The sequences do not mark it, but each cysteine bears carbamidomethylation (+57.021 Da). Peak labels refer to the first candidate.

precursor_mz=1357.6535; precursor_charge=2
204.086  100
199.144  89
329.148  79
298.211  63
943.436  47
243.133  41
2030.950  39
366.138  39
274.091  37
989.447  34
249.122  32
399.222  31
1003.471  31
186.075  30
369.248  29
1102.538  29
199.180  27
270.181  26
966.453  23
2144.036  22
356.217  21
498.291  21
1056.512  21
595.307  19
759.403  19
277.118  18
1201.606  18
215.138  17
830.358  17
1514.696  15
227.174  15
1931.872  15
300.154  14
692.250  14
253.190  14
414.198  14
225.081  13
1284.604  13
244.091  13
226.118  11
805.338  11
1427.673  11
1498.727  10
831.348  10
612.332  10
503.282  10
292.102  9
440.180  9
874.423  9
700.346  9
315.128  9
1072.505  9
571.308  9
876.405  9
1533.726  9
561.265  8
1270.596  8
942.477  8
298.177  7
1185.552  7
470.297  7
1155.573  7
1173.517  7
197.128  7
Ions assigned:
199.144,b2
329.148,y2
298.211,b3
243.133,int. IE
2030.950,b18
989.447,b9
249.122,int. EF-28
399.222,int. VVAE
369.248,b4
1102.538,b10
199.180,int. LI-28
270.181,int. VVA
966.453,b17^2
2144.036,b19
356.217,int. LIE
498.291,b5
595.307,b6-17
759.403,b7
277.118,int. EF
1201.606,b11
215.138,int. IE-28
227.174,int. LI
1931.872,b17
300.154,int. VAE
414.198,int. VAEN
244.091,int. EN
1427.673,b13-17
612.332,b6
503.282,int. LIEF
440.180,y3-18
874.423,b8
315.128,int. AEN
1072.505,b19^2
1270.596,y10
470.297,a5
1173.517,y19^2
Best match: VVVAENFDDIVNEEDKDVLIEFY
Estimated confidence: 99%
Close rivals: none
Modified residues: none; Elemental formula: C123H184N26O43; Theoretical neutral mass: 2713.3011 Da; Cleavages seen: 15 of 22; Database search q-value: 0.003; Source protein: Protein disulfide-isomerase A3 (Pdia3, P27773); Position in protein: 380-402; Species: Mus musculus; Peptide ends: one end was not made by the enzyme; Residues the ladder does not order: N12-E13, E14-D17, I20-E21, F22-Y23

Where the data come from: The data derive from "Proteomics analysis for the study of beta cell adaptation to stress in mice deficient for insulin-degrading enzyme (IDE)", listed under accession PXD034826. The sample was sourced from Mus musculus. Experimental condition: strain: NOD; material: pancreatic islets. The proteins underwent trypsin digestion. Spectra were acquired on timsTOF. Fragment peaks have been charge-reduced to 1+ wherever their charge could be determined.